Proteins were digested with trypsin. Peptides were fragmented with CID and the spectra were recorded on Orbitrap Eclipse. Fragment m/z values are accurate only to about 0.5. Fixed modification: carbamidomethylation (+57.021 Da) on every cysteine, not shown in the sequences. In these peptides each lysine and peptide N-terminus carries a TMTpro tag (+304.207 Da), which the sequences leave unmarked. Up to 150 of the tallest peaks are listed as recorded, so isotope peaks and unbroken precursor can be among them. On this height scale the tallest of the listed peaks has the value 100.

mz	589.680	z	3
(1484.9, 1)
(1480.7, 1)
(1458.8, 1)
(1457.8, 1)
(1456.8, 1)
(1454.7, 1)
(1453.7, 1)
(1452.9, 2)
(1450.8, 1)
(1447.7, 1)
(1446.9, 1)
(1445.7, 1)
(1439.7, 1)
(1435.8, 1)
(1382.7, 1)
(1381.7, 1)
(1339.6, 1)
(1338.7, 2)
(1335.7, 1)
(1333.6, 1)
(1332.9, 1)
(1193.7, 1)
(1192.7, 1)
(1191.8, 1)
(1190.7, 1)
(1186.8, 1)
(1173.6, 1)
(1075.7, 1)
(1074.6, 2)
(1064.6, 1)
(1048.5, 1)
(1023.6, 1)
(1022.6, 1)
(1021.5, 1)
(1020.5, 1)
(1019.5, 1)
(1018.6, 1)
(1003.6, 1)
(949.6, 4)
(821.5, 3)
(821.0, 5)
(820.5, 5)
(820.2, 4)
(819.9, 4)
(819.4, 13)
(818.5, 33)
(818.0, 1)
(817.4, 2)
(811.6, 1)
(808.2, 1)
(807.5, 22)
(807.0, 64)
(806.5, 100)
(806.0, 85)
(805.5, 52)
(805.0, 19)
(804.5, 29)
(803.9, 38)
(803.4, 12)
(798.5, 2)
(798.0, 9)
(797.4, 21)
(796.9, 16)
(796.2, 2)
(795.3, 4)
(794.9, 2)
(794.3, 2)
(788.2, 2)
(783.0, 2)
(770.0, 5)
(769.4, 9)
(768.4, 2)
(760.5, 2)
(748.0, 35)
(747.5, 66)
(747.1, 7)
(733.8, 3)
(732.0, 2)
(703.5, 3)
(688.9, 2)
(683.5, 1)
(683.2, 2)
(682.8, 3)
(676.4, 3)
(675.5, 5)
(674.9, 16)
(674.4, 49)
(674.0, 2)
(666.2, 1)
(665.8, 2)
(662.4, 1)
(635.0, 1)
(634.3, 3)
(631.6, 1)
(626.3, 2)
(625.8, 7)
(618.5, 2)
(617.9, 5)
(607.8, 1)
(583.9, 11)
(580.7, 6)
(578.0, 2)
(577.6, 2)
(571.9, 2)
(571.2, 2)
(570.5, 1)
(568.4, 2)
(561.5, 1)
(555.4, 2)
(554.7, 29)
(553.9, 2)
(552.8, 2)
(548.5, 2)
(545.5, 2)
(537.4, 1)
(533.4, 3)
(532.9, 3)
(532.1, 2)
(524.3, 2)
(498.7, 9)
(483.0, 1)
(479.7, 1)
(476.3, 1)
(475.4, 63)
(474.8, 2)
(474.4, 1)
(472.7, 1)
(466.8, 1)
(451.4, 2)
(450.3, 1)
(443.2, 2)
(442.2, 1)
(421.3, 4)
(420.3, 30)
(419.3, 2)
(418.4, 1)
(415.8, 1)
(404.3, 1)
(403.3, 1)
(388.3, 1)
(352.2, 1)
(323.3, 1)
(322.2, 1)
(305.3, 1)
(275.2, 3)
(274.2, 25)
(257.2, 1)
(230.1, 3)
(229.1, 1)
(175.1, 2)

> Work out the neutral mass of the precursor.
Take the m/z, subtract 1.00728, multiply what remains by 3, and you get 1766.018 Da.

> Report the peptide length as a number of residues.
The peptide has 10 residues.

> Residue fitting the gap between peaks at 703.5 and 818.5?
The residue matching the gap of 115.0 is aspartate (D), residue mass 115.0.

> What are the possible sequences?
DLGIDKNEVR, probability 0.99

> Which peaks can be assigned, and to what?
* 274.2 = y(2)
* 949.6 = y(5)
* 475.4 = y(5)(2+)
* 532.9 = y(6)(2+)
* 617.9 = y(8)(2+)
* 674.4 = y(9)(2+)
* 420.3 = b(1)
* 533.4 = b(2)
* 703.5 = b(4)
* 818.5 = b(5)
* 625.8 = b(6)(2+)
* 682.8 = b(7)(2+)
* 747.5 = b(8)(2+)
* 797.4 = b(9)(2+)
* 674.0 = b(7)-H2O(2+)
* 583.9 = precursor-H2O(3+)
* 421.3 = b(1) M+1
* 819.4 = b(5) M+1